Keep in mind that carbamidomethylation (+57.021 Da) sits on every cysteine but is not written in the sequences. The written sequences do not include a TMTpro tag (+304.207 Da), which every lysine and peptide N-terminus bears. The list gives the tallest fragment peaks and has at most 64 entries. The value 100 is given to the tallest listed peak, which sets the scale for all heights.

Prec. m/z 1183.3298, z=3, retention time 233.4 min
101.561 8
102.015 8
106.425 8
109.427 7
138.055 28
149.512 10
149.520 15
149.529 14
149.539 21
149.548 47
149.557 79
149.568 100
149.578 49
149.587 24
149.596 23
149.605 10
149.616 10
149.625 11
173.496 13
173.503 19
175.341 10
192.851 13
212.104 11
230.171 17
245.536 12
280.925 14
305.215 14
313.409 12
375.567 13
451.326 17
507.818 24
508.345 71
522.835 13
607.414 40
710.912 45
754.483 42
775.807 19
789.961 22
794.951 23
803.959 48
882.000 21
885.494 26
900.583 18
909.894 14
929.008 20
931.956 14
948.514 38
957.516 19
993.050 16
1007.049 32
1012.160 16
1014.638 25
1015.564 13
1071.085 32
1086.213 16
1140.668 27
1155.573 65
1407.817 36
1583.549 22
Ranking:
* KYGGPPPDSVYSGVQPGIGTEVFVGK, 0.99
Molecular formula: C145[13C]21H258N32[15N]6O46; Calculated mass: 3546.9544 Da; Share of listed intensity explained: 42%; Backbone bonds with an ion: 14 of 25; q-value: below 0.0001; Order taken from the database: K1-Y2, P5-D8, S9-V10, P16-I18, G19-V22
Identified fragments: y1 +K at 451.326 | y2 +G at 508.345 | y3 +V at 607.414 | y4 +F at 754.483 | y8 at 1140.668 | y11 +PGI at 1407.817 | b2 +KY at 900.583 | b4 +GG at 1014.638 | b4^2+ at 507.818 | b8^2+ at 710.912 | b10^2+ +SV at 803.959 | b11^2+ +Y at 885.494 | b12^2+ +S at 929.008 | b13^2+ +G at 957.516 | b14^2+ +V at 1007.049 | b15^2+ +Q at 1071.085 | b10-18^2+ at 794.951 | b13-18^2+ at 948.514 | int. GGP at 212.104 | intact tag at 305.215

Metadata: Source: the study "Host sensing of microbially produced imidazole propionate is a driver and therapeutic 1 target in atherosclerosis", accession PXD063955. The origin of the sample is Mus musculus. Cells lysed in 2% SDS/TCEP buffer with protease and phosphatase inhibitors, boiled, clarified; protein digested and analysed by LC-MS/MS on an Orbitrap Fusion, likely isobaric-labelled multiplexes with peptide fractions. Proteolysis was carried out with trypsin. These are HCD spectra acquired on Orbitrap Fusion.